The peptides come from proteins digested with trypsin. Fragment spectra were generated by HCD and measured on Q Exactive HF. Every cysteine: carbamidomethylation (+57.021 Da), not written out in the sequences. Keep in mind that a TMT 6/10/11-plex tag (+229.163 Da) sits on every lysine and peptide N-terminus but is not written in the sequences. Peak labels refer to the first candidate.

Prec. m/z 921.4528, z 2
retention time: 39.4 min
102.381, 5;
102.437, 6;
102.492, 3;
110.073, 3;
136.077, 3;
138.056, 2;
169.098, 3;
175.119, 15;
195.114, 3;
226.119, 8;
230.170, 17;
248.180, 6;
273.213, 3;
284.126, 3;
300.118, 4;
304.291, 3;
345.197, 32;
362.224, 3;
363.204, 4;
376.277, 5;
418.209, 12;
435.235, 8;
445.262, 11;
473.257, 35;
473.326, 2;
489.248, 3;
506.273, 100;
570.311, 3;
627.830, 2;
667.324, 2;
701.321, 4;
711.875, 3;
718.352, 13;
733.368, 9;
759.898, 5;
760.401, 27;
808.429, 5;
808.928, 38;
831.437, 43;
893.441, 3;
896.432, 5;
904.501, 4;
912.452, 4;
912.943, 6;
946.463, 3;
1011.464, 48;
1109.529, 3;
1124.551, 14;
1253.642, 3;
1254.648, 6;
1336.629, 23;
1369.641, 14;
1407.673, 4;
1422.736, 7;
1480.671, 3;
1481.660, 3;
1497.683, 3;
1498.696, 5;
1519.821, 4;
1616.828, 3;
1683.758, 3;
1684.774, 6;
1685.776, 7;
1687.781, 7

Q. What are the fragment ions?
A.
175.119 y1
435.235 y3
506.273 y4
718.352 y6
831.437 y7
946.463 y8
1109.529 y9
1369.641 y11
345.197 b1
473.257 b2
570.311 b3
733.368 b4
896.432 b5
1011.464 b6
1124.551 b7
1336.629 b9
1407.673 b10
418.209 y3-NH3
489.248 y4-NH3
701.321 y6-NH3
1480.671 y12-NH3
445.262 a2
912.452 prec-H2O²⁺
912.943 prec-NH3²⁺
169.098 internal AP
226.119 internal QP
284.126 internal PDA
136.077 Imm-Y
230.170 whole tag

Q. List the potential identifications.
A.
  DQPYYDIPDAPYR (confidence 0.99)

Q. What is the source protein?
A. Phosphatidylinositol 4-kinase alpha (Pi4ka, O08662), residues 1022 to 1034 (not unique: other genes encoding it, 1).